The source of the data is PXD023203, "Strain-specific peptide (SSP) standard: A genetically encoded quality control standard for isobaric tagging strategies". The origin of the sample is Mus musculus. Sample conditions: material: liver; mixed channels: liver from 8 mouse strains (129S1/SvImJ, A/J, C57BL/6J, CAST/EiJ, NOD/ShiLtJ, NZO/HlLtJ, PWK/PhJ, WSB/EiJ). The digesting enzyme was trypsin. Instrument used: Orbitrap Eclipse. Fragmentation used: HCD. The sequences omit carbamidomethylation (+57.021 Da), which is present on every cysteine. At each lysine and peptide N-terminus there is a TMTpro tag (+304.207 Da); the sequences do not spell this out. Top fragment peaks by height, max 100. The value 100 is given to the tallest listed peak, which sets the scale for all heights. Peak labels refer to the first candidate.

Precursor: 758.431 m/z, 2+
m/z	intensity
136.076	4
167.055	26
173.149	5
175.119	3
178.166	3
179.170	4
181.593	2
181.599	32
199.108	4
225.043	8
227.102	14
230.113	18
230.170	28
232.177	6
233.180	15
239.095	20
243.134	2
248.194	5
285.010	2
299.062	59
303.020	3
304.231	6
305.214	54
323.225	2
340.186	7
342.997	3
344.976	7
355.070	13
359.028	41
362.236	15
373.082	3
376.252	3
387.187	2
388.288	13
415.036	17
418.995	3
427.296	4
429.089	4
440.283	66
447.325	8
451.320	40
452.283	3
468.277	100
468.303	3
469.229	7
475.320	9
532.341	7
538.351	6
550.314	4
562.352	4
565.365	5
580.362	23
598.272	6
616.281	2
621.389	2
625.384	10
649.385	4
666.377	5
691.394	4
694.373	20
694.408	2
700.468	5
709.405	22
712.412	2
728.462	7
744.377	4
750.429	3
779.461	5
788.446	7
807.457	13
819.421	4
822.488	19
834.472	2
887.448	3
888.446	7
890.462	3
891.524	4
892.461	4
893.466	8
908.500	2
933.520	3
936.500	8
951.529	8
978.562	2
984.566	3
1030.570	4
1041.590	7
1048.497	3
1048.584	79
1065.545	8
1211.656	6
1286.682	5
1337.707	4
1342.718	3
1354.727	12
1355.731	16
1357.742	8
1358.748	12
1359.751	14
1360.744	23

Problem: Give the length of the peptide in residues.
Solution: Residues: 7.

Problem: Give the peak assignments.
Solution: 451.320 (y1), 580.362 (y2), 709.405 (y3), 822.488 (y4), 951.529 (y5), 1048.584 (y6), 468.277 (b1), 694.373 (b3), 807.457 (b4), 936.500 (b5), 1065.545 (b6), 562.352 (y2-H2O), 691.394 (y3-H2O), 933.520 (y5-H2O), 1030.570 (y6-H2O), 440.283 (a1), 666.377 (a3), 779.461 (a4), 908.500 (a5), 340.186 (internal-PEI), 469.229 (internal-PEIE), 598.272 (internal-PEIEE), 136.076 (imm(Y)), 305.214 (intact tag)

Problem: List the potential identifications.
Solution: YPEIEEK - 0.99

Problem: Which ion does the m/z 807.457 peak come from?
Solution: The peak at m/z 807.457 is b4: the first 4 residues (YPEI), charge 1+.

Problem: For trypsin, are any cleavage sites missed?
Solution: Missed cleavages: none.

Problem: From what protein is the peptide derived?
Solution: Cytochrome P450 2E1 (Cyp2e1, Q05421), residues 318 to 324.